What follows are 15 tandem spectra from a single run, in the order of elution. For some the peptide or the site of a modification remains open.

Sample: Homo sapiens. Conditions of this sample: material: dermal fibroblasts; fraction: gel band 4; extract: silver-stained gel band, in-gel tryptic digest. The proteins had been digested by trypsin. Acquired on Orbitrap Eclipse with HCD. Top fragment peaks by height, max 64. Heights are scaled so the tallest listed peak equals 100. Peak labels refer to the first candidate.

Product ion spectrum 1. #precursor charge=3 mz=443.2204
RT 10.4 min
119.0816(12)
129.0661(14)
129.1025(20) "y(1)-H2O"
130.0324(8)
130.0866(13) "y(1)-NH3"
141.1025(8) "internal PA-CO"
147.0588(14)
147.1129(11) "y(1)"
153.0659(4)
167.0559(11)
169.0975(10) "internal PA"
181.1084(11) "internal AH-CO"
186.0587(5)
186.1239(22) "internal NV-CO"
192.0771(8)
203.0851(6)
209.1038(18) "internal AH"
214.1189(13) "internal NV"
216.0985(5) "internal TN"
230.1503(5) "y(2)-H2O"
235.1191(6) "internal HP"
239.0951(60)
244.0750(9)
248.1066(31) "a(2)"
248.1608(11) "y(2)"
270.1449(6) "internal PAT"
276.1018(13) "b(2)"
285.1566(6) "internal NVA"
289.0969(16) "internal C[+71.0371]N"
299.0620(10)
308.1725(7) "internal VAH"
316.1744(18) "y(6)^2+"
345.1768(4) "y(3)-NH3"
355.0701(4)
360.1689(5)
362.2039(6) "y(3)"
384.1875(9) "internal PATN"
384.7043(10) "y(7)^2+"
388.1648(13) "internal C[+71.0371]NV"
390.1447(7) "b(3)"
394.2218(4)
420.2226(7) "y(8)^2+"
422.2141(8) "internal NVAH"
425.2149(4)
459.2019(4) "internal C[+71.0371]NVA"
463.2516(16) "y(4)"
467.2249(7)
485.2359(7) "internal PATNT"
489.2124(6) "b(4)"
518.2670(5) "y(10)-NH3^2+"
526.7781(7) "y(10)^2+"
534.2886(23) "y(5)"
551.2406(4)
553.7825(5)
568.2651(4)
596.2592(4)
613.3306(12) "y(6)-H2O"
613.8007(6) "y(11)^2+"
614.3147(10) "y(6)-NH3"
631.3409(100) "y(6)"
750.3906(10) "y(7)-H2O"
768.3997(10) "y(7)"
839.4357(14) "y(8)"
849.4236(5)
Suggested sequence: TC[+71.0371]NVAHPATNTK
Est. probability: 90%

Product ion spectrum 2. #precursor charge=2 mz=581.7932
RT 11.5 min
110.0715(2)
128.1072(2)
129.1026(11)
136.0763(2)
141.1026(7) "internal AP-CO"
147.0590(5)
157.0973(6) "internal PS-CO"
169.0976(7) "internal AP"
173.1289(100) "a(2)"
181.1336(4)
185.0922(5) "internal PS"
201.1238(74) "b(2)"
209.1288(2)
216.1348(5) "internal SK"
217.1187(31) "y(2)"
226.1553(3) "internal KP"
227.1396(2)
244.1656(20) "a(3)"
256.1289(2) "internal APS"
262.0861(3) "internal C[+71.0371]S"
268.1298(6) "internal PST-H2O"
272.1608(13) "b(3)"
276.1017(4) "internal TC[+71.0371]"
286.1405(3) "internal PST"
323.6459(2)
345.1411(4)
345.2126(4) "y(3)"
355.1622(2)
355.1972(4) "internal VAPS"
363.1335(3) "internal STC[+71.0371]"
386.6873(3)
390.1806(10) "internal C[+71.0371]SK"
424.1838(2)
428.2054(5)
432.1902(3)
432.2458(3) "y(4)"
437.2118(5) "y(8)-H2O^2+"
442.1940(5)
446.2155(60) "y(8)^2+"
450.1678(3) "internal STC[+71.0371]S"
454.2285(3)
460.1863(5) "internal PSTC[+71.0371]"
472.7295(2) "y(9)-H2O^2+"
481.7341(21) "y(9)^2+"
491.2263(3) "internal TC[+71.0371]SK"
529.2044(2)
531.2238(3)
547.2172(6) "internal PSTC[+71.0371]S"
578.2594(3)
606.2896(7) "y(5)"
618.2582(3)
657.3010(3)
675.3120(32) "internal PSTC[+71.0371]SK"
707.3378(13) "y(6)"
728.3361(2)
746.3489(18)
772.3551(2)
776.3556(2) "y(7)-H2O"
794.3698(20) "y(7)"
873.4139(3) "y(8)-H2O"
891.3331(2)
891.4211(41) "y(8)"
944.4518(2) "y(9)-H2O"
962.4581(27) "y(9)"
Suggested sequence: TVAPSTC[+71.0371]SKPT
Est. probability: 90%

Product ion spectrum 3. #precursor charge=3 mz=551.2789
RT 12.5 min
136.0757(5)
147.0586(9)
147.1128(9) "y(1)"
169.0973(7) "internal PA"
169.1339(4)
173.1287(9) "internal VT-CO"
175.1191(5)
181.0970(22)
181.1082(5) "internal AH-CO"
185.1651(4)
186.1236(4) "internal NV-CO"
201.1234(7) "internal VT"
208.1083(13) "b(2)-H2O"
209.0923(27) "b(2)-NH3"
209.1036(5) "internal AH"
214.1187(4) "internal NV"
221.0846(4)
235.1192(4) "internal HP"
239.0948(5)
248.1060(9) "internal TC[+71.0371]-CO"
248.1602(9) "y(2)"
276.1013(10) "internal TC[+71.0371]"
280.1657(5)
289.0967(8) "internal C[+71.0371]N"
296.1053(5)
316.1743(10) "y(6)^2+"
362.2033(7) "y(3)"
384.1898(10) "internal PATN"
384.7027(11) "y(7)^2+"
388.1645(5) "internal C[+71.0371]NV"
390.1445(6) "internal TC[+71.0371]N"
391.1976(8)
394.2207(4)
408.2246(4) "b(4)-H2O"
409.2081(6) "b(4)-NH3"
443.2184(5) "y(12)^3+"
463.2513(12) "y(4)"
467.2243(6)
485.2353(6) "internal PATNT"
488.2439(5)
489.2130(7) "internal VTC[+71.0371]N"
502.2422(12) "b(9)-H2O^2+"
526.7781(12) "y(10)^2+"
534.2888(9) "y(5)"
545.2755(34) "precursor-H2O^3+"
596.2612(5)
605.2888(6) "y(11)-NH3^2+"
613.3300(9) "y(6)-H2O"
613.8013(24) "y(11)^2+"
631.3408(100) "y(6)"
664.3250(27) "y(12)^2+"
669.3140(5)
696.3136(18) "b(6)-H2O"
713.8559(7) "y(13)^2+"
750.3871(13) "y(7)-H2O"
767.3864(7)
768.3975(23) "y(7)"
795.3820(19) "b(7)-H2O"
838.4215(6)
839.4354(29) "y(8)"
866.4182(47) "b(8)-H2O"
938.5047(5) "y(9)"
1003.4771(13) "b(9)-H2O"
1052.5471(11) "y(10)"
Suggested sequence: QPVTC[+71.0371]NVAHPATNTK
Est. probability: 90%

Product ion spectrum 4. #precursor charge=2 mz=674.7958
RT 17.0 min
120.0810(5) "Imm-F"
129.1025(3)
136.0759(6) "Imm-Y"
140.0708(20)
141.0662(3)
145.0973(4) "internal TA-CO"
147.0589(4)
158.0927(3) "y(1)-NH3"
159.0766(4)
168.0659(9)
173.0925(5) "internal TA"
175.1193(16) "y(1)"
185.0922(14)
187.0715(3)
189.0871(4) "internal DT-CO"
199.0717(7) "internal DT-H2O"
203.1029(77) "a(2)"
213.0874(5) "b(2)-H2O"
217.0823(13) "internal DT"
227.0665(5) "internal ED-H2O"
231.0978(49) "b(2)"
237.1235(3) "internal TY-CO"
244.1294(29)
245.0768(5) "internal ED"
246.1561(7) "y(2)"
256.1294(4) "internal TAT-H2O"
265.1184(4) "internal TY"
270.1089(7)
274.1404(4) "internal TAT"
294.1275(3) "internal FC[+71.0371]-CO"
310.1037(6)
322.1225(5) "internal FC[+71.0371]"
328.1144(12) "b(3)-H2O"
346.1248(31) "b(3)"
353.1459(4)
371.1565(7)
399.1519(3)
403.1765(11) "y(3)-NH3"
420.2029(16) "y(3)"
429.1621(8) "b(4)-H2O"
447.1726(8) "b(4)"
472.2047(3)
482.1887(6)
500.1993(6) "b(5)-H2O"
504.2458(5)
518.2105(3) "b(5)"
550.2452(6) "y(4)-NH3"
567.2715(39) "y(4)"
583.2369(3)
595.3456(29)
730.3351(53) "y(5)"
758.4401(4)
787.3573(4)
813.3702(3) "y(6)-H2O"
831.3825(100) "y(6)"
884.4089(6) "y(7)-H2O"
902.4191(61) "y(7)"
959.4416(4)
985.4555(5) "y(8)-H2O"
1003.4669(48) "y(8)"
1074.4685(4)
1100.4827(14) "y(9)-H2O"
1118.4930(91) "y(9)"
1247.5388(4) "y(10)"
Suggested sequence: TEDTATYFC[+71.0371]AR
Est. probability: 90%

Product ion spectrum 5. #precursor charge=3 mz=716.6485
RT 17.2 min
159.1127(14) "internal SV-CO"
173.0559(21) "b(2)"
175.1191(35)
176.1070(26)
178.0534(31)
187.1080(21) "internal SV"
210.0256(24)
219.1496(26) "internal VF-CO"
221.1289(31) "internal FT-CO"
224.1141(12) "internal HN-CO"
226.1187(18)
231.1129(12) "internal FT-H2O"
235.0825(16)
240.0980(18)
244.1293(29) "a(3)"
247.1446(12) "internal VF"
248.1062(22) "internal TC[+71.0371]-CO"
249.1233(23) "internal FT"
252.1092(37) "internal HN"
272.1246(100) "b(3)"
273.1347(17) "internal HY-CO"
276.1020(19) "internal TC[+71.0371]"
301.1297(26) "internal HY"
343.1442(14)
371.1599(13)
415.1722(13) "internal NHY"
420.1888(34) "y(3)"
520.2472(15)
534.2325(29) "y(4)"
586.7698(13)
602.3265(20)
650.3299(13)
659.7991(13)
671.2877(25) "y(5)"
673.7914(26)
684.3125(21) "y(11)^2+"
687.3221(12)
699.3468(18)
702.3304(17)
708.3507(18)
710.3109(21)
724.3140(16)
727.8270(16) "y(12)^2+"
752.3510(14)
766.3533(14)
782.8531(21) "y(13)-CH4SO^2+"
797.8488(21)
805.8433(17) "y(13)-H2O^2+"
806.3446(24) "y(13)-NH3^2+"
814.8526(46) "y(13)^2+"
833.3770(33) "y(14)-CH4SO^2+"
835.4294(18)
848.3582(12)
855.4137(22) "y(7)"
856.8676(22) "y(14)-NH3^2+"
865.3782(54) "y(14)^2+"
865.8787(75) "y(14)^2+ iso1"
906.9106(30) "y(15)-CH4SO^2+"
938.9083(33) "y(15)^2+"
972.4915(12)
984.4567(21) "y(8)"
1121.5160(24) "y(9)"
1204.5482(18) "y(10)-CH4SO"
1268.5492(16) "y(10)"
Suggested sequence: GDVFTC[+71.0371]SVM[+15.9949]HEALHNHYT
Est. probability: 90%

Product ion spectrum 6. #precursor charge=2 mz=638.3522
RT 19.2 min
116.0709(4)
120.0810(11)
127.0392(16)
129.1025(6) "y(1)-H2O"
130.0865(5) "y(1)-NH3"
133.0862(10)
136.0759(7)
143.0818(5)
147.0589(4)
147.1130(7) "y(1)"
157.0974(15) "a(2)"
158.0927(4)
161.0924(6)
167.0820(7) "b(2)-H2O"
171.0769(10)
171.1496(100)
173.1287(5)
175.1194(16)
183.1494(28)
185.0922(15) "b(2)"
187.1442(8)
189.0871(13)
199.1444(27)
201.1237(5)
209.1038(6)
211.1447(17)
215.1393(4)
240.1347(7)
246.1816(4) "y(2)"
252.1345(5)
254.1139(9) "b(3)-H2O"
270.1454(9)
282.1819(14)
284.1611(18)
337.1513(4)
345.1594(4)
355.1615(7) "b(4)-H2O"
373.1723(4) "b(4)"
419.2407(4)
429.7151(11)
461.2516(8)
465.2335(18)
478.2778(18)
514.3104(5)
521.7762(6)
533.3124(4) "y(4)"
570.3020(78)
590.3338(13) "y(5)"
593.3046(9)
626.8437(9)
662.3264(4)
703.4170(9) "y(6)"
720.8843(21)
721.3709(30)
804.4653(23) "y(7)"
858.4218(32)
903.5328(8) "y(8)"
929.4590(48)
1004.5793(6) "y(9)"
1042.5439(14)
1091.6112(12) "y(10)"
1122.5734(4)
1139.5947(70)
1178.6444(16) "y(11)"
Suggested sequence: PSSTVTLGC[+71.0371]LVK
Est. probability: 90%

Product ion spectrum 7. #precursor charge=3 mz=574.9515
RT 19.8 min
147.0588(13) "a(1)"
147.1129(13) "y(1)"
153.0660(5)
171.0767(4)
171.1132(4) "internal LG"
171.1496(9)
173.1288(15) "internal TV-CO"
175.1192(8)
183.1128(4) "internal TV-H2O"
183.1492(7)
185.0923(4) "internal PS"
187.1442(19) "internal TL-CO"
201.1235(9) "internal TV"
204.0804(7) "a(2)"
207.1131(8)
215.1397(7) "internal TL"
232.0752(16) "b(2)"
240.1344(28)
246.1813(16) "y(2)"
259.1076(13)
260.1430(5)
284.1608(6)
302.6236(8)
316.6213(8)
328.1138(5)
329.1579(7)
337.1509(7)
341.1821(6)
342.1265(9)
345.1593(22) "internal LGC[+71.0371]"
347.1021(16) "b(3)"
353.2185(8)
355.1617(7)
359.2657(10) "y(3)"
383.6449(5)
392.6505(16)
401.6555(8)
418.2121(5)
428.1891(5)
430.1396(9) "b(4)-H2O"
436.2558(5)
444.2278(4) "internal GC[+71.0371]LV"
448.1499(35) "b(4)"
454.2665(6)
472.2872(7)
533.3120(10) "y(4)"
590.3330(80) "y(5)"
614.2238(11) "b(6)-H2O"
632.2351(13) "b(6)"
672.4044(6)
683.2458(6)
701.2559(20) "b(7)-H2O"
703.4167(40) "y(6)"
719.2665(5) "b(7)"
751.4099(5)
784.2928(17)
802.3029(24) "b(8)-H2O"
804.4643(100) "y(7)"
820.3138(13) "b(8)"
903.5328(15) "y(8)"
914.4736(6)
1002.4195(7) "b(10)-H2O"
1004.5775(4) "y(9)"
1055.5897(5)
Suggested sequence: C[+71.0371]GDTPSSTVTLGC[+71.0371]LVK
Est. probability: 90%

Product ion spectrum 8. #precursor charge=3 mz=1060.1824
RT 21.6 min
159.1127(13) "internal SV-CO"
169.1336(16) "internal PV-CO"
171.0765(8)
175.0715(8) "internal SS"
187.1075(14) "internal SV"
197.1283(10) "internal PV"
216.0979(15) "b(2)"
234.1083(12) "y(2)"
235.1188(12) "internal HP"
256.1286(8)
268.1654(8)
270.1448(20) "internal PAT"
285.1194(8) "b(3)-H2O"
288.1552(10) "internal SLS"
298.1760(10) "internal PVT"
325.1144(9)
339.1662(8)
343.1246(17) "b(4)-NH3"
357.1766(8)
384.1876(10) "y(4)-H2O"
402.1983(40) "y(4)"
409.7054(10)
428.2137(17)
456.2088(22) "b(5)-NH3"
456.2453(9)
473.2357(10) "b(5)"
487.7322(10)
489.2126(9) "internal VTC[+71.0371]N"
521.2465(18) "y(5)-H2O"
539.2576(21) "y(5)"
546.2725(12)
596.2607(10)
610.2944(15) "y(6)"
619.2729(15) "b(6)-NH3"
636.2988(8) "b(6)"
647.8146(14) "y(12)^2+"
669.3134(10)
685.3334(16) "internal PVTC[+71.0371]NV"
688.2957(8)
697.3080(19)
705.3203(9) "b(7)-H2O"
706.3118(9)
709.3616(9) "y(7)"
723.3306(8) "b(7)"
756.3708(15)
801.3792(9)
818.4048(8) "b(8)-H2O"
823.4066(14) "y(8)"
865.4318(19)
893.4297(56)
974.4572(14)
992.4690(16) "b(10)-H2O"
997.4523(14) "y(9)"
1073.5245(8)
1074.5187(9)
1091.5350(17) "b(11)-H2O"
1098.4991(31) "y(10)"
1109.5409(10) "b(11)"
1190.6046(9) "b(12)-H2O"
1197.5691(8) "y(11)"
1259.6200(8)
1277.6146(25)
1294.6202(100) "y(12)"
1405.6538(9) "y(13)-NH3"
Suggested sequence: QSSGLYSLSSVVSVTSSSQPVTC[+71.0371]NVAHPATN
Est. probability: 90%

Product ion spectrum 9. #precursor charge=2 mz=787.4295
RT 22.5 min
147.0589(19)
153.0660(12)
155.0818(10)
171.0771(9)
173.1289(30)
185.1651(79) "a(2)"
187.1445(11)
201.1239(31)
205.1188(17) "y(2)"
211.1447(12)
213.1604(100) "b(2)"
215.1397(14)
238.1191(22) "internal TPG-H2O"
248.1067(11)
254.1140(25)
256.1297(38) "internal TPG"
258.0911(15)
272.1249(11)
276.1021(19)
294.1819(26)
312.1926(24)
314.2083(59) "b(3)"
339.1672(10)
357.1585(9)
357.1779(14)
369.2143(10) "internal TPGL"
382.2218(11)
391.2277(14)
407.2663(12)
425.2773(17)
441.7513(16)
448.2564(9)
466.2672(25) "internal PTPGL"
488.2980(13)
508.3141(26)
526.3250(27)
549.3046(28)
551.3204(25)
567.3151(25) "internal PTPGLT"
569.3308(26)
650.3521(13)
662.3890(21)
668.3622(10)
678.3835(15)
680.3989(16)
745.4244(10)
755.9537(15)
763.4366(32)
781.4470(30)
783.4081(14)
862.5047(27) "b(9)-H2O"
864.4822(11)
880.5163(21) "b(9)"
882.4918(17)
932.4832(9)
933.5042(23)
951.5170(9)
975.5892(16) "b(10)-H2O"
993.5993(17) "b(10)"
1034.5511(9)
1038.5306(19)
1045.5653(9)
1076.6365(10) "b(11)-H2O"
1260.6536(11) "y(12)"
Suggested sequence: LVTPTPGLTLTC[+71.0371]TVS
Est. probability: 65%
Not ruled out: LVTPTGPLTLTC[+71.0371]TVS, 10%

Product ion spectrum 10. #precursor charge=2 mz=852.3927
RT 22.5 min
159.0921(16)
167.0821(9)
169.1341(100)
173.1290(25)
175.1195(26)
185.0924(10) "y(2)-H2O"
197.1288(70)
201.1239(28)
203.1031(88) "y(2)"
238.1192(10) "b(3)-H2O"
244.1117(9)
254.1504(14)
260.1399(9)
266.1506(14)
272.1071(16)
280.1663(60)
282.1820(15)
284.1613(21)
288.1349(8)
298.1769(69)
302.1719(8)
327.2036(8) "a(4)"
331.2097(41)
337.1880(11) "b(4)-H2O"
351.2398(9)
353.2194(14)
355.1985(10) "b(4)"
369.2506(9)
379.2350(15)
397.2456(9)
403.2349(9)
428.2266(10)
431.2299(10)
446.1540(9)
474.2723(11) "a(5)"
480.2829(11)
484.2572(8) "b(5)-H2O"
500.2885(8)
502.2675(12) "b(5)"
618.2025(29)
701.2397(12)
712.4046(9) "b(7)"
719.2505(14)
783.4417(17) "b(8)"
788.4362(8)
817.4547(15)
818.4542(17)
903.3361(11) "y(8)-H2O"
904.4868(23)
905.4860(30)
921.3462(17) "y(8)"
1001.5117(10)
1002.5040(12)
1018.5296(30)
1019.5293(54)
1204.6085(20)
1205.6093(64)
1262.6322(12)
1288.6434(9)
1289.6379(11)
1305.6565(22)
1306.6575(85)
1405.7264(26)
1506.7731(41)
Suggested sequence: APSVFPLAPC[+71.0371]C[+71.0371]GDTPS
Est. probability: 90%

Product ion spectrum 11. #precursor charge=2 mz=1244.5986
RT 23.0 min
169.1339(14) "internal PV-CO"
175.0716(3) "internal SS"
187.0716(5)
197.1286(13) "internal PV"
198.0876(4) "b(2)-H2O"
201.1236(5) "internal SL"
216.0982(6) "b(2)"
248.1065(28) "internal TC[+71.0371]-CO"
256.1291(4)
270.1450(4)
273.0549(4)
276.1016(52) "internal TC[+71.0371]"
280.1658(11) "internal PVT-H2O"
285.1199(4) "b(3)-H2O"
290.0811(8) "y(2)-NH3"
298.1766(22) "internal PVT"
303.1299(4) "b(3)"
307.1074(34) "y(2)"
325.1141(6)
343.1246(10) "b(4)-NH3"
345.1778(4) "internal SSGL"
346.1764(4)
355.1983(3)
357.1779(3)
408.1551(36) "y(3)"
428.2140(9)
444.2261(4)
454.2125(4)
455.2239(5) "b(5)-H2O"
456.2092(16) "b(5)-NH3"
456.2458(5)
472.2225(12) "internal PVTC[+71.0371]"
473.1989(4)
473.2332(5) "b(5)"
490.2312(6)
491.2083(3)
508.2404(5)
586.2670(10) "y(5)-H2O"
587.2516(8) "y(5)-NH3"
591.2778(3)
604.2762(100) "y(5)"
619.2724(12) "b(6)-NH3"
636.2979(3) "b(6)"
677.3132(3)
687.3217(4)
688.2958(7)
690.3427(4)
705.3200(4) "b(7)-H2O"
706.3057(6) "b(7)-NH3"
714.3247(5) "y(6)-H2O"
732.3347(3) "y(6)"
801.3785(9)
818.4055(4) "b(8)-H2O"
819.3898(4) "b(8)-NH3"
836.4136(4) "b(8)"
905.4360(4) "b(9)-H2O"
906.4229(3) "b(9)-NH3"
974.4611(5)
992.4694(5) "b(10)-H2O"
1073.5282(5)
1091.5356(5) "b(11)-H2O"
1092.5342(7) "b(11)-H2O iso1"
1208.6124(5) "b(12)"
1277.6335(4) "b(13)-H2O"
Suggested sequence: QSSGLYSLSSVVSVTSSSQPVTC[+71.0371]N
Est. probability: 90%

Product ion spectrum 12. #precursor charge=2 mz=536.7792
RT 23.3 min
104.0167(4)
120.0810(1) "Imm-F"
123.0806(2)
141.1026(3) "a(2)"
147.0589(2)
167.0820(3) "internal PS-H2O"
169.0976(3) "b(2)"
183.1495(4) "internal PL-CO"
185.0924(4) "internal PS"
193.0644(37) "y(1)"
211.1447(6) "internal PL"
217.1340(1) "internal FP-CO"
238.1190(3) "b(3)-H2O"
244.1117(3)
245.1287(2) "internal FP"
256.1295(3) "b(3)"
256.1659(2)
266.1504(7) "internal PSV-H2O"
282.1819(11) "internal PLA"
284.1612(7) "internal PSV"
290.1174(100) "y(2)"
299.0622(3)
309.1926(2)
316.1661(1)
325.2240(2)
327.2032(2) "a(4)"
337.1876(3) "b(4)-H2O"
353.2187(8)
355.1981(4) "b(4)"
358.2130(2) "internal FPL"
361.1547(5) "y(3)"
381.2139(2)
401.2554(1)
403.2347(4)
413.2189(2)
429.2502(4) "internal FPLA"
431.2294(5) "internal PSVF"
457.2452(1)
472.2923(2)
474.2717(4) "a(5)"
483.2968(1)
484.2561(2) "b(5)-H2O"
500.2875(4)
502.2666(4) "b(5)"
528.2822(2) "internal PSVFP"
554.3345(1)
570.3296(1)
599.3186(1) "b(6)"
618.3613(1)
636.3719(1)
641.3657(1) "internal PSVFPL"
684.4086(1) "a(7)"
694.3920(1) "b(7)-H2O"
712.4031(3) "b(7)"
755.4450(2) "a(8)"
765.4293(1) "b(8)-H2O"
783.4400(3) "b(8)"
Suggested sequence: APSVFPLAPC[+71.0371]
Est. probability: 90%

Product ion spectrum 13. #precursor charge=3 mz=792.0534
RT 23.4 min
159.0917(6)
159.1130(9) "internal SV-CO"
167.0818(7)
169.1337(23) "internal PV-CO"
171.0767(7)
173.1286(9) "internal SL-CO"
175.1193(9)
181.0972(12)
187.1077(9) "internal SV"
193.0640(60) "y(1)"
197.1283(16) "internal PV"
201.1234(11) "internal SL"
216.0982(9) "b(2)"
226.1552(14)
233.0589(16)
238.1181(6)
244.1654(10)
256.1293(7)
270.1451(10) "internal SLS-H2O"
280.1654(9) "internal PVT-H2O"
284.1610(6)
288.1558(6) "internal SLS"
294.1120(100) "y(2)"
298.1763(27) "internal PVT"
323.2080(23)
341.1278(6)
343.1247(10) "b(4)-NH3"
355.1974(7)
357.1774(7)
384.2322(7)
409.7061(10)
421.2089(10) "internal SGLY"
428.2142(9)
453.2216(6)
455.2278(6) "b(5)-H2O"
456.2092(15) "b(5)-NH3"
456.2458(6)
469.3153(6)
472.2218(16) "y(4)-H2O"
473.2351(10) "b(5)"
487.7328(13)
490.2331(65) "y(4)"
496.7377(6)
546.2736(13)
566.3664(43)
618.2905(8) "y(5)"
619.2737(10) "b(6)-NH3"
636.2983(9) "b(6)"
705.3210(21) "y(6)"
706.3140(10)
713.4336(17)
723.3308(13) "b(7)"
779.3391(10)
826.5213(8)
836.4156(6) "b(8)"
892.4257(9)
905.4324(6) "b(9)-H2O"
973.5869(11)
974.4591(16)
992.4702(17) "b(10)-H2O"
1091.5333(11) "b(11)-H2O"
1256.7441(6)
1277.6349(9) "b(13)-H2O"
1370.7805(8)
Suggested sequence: QSSGLYSLSSVVSVTSSSQPVTC[+71.0371]
Est. probability: 90%

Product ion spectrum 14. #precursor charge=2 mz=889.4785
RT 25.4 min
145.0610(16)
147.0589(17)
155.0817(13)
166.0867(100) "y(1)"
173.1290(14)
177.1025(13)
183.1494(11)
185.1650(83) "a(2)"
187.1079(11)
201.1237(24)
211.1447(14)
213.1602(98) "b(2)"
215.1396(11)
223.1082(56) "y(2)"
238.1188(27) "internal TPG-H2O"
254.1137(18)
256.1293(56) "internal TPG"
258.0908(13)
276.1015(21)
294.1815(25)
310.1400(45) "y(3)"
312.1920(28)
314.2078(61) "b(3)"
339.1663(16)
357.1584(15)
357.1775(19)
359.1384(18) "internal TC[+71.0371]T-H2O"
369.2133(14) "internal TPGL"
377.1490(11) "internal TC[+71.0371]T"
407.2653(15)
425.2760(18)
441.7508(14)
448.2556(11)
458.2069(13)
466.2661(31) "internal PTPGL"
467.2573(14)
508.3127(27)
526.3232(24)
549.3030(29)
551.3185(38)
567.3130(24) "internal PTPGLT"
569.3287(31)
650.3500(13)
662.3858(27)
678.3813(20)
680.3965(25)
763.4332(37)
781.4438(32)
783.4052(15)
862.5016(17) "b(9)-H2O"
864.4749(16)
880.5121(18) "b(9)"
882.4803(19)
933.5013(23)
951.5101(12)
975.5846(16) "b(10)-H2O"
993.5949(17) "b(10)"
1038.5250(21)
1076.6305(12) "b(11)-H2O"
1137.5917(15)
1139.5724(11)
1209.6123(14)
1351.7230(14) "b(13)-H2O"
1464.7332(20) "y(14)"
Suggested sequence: LVTPTPGLTLTC[+71.0371]TVSGF
Est. probability: 50%
Not ruled out: LVTPTGPLTLTC[+71.0371]TVSGF, 25%

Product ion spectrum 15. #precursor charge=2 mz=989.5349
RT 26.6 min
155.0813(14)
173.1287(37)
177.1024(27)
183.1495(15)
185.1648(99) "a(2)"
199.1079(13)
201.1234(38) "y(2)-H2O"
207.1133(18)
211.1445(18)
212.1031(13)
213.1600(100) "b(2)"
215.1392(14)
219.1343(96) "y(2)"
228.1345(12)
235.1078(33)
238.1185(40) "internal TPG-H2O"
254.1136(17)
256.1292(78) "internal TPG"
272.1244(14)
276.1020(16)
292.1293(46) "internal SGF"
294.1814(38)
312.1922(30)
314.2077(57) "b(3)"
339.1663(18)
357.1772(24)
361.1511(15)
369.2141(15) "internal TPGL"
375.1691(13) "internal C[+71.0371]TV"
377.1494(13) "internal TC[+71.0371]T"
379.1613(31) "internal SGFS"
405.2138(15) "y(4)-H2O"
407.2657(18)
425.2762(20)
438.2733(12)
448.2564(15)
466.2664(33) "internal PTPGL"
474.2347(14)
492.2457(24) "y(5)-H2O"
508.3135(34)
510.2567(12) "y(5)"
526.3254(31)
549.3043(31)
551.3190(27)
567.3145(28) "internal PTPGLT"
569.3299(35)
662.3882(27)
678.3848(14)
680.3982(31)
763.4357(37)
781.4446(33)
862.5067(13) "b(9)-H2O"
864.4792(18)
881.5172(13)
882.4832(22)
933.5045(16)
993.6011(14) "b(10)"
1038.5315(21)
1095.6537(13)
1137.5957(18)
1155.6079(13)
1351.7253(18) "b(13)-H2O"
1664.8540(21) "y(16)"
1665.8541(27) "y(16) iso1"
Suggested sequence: LVTPTPGLTLTC[+71.0371]TVSGFSL
Est. probability: 50%
Not ruled out: LVTPTGPLTLTC[+71.0371]TVSGFSL, 25%